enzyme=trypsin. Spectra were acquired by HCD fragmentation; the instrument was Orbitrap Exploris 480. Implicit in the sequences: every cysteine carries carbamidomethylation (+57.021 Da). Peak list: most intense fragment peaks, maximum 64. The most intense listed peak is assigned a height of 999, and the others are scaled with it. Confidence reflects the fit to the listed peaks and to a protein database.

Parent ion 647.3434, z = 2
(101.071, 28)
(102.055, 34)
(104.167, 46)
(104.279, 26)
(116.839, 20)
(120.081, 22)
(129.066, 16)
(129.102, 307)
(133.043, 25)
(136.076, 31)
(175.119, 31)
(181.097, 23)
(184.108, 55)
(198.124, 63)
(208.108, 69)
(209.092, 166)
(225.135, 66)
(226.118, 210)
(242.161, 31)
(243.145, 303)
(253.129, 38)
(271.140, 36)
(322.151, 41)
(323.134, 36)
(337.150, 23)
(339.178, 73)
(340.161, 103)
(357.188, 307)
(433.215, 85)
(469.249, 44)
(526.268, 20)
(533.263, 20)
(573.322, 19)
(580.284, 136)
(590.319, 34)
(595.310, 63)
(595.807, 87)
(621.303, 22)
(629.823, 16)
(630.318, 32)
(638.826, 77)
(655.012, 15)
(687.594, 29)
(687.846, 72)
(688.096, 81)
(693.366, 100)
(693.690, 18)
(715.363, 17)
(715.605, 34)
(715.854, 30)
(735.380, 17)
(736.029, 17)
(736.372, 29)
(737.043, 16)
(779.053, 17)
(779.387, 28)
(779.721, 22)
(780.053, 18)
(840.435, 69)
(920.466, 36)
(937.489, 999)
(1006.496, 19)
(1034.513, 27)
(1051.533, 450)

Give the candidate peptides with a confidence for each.
NKNPFLFGSNR (0.99)

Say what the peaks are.
937.489 → y8
1051.533 → y9
357.188 → b3
243.145 → b2
226.118 → b2-NH3
580.284 → y5
340.161 → b3-NH3
693.366 → y6
433.215 → y4
638.826 → prec-NH3²⁺
339.178 → b3-H2O
840.435 → y7
225.135 → b2-H2O
469.249 → y8²⁺
920.466 → y8-NH3
590.319 → y10²⁺
175.119 → y1
1034.513 → y9-NH3
120.081 → immonium F
526.268 → y9²⁺

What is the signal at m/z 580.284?
The ion at m/z 580.284 is y5, corresponding to the last 5 residues (FGSNR), charge 1+.

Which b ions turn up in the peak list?
b2 and b3.

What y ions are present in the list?
y1, y4, y5, y6, y7, y8, y9 and y10.

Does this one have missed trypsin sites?
The sequence shows 1: after K2.